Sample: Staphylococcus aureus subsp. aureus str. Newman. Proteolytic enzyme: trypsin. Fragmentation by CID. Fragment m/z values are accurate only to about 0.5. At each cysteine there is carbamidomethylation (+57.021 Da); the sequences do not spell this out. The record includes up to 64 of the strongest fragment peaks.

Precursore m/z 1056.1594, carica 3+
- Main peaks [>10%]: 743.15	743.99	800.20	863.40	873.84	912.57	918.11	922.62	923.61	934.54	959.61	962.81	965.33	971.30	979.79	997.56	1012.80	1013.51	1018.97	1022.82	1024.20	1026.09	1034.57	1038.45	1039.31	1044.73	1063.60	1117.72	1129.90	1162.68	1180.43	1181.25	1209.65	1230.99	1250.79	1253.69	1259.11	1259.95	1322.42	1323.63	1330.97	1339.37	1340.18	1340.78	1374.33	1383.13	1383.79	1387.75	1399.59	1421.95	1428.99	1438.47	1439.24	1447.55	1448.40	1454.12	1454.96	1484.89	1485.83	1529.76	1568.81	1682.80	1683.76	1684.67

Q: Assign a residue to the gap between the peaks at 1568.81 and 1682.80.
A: Gap 113.99: asparagine (N), residue mass 114.04.

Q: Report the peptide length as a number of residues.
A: Residue count: 28.

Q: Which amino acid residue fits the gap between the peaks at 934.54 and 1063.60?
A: gap=129.06; residue=glutamate (E); residue mass=129.04

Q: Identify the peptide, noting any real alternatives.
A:
1) ICESCGTTYHLVFNPPKVEGICDIDGGK 99%

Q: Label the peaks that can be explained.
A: 743.15 = y14^2+; 1447.55 = y26^2+; 1339.37 = y24^2+; 1383.13 = y25^2+; 1180.43 = y21^2+; 1682.80 = b14; 1454.12 = b25^2+; 1259.11 = y23^2+; 1484.89 = y14; 1129.90 = y20^2+; 1230.99 = y22^2+; 934.54 = y9; 1683.76 = b14 isotope; 1162.68 = y11; 1387.75 = y13; 1209.65 = b10; 979.79 = y18^2+; 1568.81 = b13; 873.84 = y16^2+; 1485.83 = y14 isotope; 965.33 = y26^3+; 800.20 = y15^2+; 1063.60 = y10

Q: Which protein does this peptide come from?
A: Adenylate kinase (adk, P65201), residues 129 to 156.

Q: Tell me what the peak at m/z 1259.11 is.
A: The peak at m/z 1259.11 is assigned to y23^2+, which represents the last 23 residues (GTTYHLVFNPPKVEGICDIDGGK), charge 2+.

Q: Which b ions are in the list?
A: b10, b13, b14 and b25.

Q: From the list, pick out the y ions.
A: y9, y10, y11, y13, y14, y15, y16, y18, y20, y21, y22, y23, y24, y25 and y26.